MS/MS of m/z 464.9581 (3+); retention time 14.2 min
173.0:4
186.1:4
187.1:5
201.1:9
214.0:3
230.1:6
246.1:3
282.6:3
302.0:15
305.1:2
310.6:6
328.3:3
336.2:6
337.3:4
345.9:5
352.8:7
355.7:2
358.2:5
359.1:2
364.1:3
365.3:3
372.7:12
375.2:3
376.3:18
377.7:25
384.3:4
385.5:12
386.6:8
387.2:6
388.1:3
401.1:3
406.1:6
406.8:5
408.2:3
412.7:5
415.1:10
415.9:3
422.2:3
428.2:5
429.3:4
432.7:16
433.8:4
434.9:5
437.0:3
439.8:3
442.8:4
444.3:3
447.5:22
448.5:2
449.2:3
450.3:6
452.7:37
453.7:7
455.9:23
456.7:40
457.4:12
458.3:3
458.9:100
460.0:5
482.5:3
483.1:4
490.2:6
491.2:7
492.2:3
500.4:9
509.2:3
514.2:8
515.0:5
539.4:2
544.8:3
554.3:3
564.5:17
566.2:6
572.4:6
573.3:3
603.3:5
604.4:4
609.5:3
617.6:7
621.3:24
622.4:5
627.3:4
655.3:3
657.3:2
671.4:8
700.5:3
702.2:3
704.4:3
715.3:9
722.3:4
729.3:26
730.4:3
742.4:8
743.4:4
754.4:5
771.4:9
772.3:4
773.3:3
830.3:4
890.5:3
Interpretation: K(+229.16)VDVTGTSK(+229.16) (35%) / (+229.16)-KVDVTGTSK(+229.16) (15%)
The site of the modification is ambiguous.
Fragment assignments for the leading candidate: 376.3 = y1, 377.7 = b5-H2O++, 415.1 = b6++, 456.7 = b7-H2O++, 457.4 = b2, 458.3 = b2 isotope, 458.9 = p-H2O+++, 500.4 = b8-H2O++, 564.5 = y3, 572.4 = b3, 621.3 = y4, 622.4 = y4 isotope, 671.4 = b4, 722.3 = y5

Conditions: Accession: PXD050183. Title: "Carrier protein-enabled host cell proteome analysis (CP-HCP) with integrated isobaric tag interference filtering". Material from Escherichia coli was analysed. Sample details: strain: DH5-alpha; material: cell lysate digest; medium: LB broth. Digestion: trypsin. Instrument used: Orbitrap Fusion. Fragmentation used: CID. MS2 resolution: low (0.5 m/z tolerance).